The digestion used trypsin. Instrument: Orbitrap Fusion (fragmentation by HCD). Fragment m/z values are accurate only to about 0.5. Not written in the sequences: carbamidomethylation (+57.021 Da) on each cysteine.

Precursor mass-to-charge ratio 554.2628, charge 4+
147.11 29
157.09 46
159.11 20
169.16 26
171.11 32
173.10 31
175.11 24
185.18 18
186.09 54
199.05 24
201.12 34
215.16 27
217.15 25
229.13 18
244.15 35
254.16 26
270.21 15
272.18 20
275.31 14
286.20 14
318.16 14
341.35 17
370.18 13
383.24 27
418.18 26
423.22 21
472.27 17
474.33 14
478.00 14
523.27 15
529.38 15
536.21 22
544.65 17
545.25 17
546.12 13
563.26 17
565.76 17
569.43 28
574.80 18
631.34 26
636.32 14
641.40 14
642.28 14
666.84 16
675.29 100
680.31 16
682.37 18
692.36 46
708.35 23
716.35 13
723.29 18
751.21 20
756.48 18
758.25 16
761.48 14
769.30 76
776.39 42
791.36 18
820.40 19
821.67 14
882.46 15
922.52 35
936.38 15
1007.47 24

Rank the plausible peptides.
RPEPSDSLALEDKTPGCEGR [99%]

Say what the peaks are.
157.09	y1-H2O+
175.11	y1+
215.16	y2-NH3+
254.16	b2+
383.24	b3+
574.80	y10++
631.34	y11++
666.84	y12++
675.29	y6+
682.37	b6+
723.29	y13++
769.30	b7+
776.39	y7+
882.46	b8+

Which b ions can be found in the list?
b2, b3, b6, b7 and b8.

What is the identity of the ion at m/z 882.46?
mz=882.46; ion=b8+; description=the first 8 residues (RPEPSDSL), charge 1+

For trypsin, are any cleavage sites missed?
The count is 1, after K13.